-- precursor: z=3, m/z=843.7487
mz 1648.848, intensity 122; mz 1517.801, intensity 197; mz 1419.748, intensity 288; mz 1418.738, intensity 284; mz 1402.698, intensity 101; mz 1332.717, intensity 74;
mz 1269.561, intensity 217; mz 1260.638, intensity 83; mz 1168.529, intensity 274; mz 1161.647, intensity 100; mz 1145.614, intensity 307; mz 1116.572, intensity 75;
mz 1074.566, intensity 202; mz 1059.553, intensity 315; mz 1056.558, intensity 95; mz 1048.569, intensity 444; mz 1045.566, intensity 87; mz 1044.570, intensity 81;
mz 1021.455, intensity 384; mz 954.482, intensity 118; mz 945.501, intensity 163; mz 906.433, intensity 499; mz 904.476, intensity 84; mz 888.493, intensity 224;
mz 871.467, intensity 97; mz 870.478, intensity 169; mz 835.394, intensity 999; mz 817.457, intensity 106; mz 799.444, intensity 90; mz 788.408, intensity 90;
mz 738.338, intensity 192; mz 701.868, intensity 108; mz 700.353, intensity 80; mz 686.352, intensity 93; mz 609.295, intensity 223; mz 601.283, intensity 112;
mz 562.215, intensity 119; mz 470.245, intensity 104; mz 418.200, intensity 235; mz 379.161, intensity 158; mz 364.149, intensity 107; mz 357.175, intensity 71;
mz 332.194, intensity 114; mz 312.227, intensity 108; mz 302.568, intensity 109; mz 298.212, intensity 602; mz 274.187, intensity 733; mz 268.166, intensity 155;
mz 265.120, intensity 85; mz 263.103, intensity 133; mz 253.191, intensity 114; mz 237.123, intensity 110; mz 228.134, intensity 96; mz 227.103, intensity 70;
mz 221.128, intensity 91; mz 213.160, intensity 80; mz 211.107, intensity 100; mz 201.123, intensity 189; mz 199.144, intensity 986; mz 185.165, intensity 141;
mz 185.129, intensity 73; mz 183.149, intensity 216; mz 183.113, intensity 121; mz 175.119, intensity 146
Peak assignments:
y1: 175.12
y2: 274.19
y5: 609.30
y6: 738.34
y7: 835.39
y7 2+: 418.20
y8: 906.43
y9: 1021.46
y10: 1168.53
y11: 1269.56
b3: 357.18
b7: 817.46
b8: 888.49
b9: 1074.57
b10: 1260.64
b2-H2O: 211.11
b6-H2O: 686.35
b7-H2O: 799.44
b8-H2O: 870.48
b8-NH3: 871.47
b9-H2O: 1056.56
a2: 201.12
LA internal: 185.13
PE internal: 227.10
VQ internal: 228.13
FD internal: 263.10
TFD internal: 364.15
PEGYD internal: 562.22
Candidates:
* EVQPIHLAWWTFDAPEGYDVR | firm, 99%
Precursor mass error: +4.7 ppm | Matched intensity: 48% | Backbone bonds with an ion: 13 of 20 | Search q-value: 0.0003 | Protein match: Uncharacterized protein (ASPBRDRAFT_179032, A0A1L9UH85) | Taxon: Aspergillus brasiliensis | Observed mass: 2528.224 Da | Order not shown by the fragments: E1-Q3, P4-L7, G17-D19

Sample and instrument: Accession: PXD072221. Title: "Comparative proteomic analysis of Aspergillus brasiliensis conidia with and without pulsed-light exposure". The biological source of the sample is Aspergillus brasiliensis CBS 101740. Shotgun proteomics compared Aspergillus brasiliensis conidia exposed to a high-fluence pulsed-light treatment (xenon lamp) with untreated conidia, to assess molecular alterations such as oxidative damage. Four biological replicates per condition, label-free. The sample: strain: CBS 101740; material: conidia; treatment: pulsed light; dose: 1.24 J/cm2. Protease used: trypsin. Recorded on Q Exactive HF.